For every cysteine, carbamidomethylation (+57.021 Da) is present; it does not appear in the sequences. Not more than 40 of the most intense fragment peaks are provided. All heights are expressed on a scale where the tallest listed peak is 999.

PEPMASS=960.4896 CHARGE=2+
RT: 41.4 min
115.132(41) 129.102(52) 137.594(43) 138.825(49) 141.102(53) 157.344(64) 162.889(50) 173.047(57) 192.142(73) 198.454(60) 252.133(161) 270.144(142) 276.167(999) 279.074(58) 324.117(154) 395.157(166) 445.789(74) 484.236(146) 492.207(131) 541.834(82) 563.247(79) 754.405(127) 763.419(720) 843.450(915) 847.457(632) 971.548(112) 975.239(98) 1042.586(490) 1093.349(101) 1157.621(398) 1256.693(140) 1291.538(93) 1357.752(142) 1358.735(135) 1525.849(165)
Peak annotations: 252.133: int PAT-H2O; 270.144: int PAT; 276.167: y2; 324.117: b3; 395.157: b4; 492.207: b5; 563.247: b6; 754.405: y14-H2O²⁺; 763.419: y14²⁺; 843.450: y7; 847.457: y16²⁺; 971.548: y8; 1042.586: y9; 1157.621: y10; 1256.693: y11; 1357.752: y12; 1525.849: y14
Peptide candidates:
  [-17.0265]-QDPAPATVDAKPELLDTR	confident, 99%
Modified residues: cyclisation to pyroglutamate on the N-terminus; Formula: C83H134N22O30; Intensity explained: 81%; Source protein: THAP domain-containing protein 8 (THAP8, Q8NA92); Order not fixed by the main ion series: Q1-D2, P12-D16, T17-R18

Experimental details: Sampled organism(s): Homo sapiens. MS2 fragmentation method: HCD.